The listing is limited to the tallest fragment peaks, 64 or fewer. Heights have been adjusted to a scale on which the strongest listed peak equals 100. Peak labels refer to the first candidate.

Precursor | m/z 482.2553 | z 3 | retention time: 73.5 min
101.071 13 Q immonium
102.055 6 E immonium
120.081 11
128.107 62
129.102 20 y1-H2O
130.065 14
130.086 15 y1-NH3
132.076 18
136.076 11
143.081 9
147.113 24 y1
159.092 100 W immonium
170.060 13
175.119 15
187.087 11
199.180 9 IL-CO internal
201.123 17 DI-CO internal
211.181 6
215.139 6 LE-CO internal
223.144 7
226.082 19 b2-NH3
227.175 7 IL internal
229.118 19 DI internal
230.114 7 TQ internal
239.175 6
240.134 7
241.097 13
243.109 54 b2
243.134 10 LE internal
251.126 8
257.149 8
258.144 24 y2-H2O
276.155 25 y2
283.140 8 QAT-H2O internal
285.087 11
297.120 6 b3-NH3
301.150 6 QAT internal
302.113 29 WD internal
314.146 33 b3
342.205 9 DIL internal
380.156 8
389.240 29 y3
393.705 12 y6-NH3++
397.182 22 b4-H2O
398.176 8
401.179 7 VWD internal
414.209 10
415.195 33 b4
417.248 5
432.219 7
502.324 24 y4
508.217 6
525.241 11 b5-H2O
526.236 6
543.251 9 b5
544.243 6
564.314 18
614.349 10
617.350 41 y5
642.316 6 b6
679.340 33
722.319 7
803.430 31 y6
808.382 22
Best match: NQATQVWDILEK
Confidence: 0.90
Molecular formula: C64H101N17O21 | Monoisotopic mass: 1443.7358 Da | Matched intensity: 65% | Backbone bonds with an ion: 10 of 11 | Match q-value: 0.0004

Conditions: The sample under study is from Drosophila melanogaster. Proteins were subjected to digestion with trypsin. Peptides were fragmented with HCD and the spectra were recorded on Q Exactive.